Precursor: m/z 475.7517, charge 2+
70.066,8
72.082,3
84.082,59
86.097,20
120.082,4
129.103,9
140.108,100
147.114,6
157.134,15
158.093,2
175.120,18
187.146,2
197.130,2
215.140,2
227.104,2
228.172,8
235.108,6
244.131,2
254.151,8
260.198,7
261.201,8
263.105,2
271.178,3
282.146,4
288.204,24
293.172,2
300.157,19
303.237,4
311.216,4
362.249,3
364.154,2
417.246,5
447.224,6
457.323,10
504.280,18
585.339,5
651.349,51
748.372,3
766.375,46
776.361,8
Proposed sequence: K(prop)DFSELR (moderate, 75%); else (prop)-KDFSELR (very low, 15%)
The doubt is over which residue is modified.
From protein: Protein FAM50A (FAM50A, Q14320); Observed mass: 949.489 Da
Explained peaks (top candidate): 86.097 (immonium L/I); 120.082 (immonium F); 157.134 (a1); 158.093 (y1-17); 175.120 (y1); 235.108 (int. FS); 244.131 (y4-17^2); 263.105 (int. DF); 271.178 (y2-17); 282.146 (b2-18); 288.204 (y2); 300.157 (b2); 364.154 (int. FSE); 417.246 (y3); 447.224 (b3); 504.280 (y4); 651.349 (y5); 748.372 (y6-18); 766.375 (y6)

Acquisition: Species: Homo sapiens. The sample: strain: U2OS; material: cells (histone gel bands from total extract). Digestion was done with trypsin. MS instrument: Q Exactive HF | fragmentation: HCD.